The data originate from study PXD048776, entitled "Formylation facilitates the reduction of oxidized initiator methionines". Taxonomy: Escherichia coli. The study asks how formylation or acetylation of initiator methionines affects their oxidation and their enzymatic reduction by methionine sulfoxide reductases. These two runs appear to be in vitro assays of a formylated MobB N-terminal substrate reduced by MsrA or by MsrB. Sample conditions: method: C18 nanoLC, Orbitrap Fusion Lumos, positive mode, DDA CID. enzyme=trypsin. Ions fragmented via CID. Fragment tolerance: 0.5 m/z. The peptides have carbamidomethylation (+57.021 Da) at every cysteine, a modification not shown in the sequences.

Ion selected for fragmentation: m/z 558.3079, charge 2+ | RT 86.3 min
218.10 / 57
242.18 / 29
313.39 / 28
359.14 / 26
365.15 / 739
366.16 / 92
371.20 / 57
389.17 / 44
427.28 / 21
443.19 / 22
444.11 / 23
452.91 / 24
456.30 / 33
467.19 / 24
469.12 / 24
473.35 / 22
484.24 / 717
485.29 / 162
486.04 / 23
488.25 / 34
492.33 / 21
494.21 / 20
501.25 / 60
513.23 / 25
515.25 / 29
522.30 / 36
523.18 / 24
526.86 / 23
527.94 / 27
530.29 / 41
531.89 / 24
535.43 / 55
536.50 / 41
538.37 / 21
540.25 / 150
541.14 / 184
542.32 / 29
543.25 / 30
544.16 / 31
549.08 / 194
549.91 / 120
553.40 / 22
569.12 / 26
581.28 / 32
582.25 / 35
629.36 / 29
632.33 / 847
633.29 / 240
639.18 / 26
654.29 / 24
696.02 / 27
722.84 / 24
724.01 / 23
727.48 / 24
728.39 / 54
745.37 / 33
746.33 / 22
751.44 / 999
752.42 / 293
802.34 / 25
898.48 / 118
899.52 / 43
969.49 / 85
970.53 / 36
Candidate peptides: {"IQELPGIFAQ": 0.99}
Formula: C52H82N12O15
Calculated mass: 1114.6023 Da
Share of listed intensity explained: 75%
Bond coverage: 7 of 9
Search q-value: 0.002
Species: Escherichia coli
Order taken from the database: I1-Q2, G6-I7
Matched peaks: y2 218.10, b2 242.18, y3 365.15, y3+i 366.16, b3 371.20, a4 456.30, b4-17 467.19, b4 484.24, b4+i 485.29, p-18^2 549.08, b5 581.28, y6 632.33, y6+i 633.29, y7-17 728.39, y7 745.37, b7 751.44, b7+i 752.42, b8 898.48, b8+i 899.52, b9 969.49, b9+i 970.53